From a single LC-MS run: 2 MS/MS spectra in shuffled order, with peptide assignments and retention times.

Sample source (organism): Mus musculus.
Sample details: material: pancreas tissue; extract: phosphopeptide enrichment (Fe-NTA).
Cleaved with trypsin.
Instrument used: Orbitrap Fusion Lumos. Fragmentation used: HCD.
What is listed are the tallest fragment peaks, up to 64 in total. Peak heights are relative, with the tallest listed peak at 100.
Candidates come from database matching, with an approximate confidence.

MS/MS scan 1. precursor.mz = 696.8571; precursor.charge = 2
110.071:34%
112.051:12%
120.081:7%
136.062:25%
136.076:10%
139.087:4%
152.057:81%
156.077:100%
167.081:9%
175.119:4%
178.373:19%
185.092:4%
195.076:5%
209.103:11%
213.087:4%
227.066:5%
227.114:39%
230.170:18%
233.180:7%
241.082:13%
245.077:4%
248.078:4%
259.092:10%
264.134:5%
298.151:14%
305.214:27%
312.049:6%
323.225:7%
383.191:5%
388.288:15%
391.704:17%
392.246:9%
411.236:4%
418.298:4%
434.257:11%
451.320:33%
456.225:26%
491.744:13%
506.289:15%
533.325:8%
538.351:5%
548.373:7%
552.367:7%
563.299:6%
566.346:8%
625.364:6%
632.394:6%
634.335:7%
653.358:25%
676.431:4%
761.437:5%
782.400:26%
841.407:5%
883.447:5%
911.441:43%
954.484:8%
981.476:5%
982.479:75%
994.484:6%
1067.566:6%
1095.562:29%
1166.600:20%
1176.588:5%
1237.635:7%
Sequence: [TMTpro]-SNFEEALAAH
Probability correct: 0.99
Fragment ions:
110.071:34% [immonium H]
112.051:12% [unassigned]
120.081:7% [immonium F]
136.062:25% [unassigned]
136.076:10% [unassigned]
139.087:4% [unassigned]
152.057:81% [unassigned]
156.077:100% [y1]
167.081:9% [unassigned]
175.119:4% [unassigned]
178.373:19% [unassigned]
185.092:4% [unassigned]
195.076:5% [unassigned]
209.103:11% [y2-H2O]
213.087:4% [unassigned]
227.066:5% [unassigned]
227.114:39% [y2]
230.170:18% [unassigned]
233.180:7% [unassigned]
241.082:13% [internal EE-H2O]
245.077:4% [unassigned]
248.078:4% [unassigned]
259.092:10% [internal EE]
264.134:5% [unassigned]
298.151:14% [y3]
305.214:27% [cleaved tag]
312.049:6% [unassigned]
323.225:7% [unassigned]
383.191:5% [unassigned]
388.288:15% [unassigned]
391.704:17% [unassigned]
392.246:9% [b1]
411.236:4% [y4]
418.298:4% [unassigned]
434.257:11% [unassigned]
451.320:33% [unassigned]
456.225:26% [unassigned]
491.744:13% [unassigned]
506.289:15% [b2]
533.325:8% [unassigned]
538.351:5% [unassigned]
548.373:7% [unassigned]
552.367:7% [unassigned]
563.299:6% [unassigned]
566.346:8% [unassigned]
625.364:6% [a3]
632.394:6% [unassigned]
634.335:7% [unassigned]
653.358:25% [b3]
676.431:4% [unassigned]
761.437:5% [unassigned]
782.400:26% [b4]
841.407:5% [unassigned]
883.447:5% [a5]
911.441:43% [b5]
954.484:8% [a6]
981.476:5% [unassigned]
982.479:75% [b6]
994.484:6% [unassigned]
1067.566:6% [a7]
1095.562:29% [b7]
1166.600:20% [b8]
1176.588:5% [unassigned]
1237.635:7% [b9]
tR = 87.0 min

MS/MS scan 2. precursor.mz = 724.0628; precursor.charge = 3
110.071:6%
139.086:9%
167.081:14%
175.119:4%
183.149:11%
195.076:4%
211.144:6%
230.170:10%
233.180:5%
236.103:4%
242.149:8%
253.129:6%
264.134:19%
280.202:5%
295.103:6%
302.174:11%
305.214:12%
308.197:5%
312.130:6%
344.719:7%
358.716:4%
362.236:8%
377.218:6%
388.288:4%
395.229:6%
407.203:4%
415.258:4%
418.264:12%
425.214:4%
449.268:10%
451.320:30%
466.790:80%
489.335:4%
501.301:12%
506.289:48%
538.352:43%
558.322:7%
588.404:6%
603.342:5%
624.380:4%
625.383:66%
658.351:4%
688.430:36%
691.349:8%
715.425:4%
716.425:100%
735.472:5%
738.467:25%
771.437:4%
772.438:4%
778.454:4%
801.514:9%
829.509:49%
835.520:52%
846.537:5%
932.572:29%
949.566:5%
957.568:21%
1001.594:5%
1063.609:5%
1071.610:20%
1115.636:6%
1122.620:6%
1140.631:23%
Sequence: [TMTpro]-GSGPILQNS[Phospho]PPLSSK[TMTpro]
Probability correct: 0.99
Fragment ions:
110.071:6% [unassigned]
139.086:9% [unassigned]
167.081:14% [unassigned]
175.119:4% [unassigned]
183.149:11% [internal PI-CO]
195.076:4% [unassigned]
211.144:6% [internal PI]
230.170:10% [unassigned]
233.180:5% [unassigned]
236.103:4% [unassigned]
242.149:8% [internal LQ]
253.129:6% [unassigned]
264.134:19% [unassigned]
280.202:5% [unassigned]
295.103:6% [unassigned]
302.174:11% [unassigned]
305.214:12% [cleaved tag]
308.197:5% [internal PPL]
312.130:6% [unassigned]
344.719:7% [unassigned]
358.716:4% [unassigned]
362.236:8% [b1]
377.218:6% [unassigned]
388.288:4% [unassigned]
395.229:6% [internal PPLS]
407.203:4% [unassigned]
415.258:4% [unassigned]
418.264:12% [y5++]
425.214:4% [unassigned]
449.268:10% [b2]
451.320:30% [y1]
466.790:80% [y6++]
489.335:4% [unassigned]
501.301:12% [y7-H3PO4++]
506.289:48% [b3]
538.352:43% [y2]
558.322:7% [y8-H3PO4++]
588.404:6% [unassigned]
603.342:5% [b4]
624.380:4% [unassigned]
625.383:66% [y3]
658.351:4% [unassigned]
688.430:36% [a5]
691.349:8% [unassigned]
715.425:4% [unassigned]
716.425:100% [b5]
735.472:5% [unassigned]
738.467:25% [y4]
771.437:4% [unassigned]
772.438:4% [unassigned]
778.454:4% [unassigned]
801.514:9% [a6]
829.509:49% [b6]
835.520:52% [y5]
846.537:5% [unassigned]
932.572:29% [y6]
949.566:5% [unassigned]
957.568:21% [b7]
1001.594:5% [y7-H3PO4]
1063.609:5% [unassigned]
1071.610:20% [b8]
1115.636:6% [y8-H3PO4]
1122.620:6% [unassigned]
1140.631:23% [b9-H3PO4]
tR = 91.1 min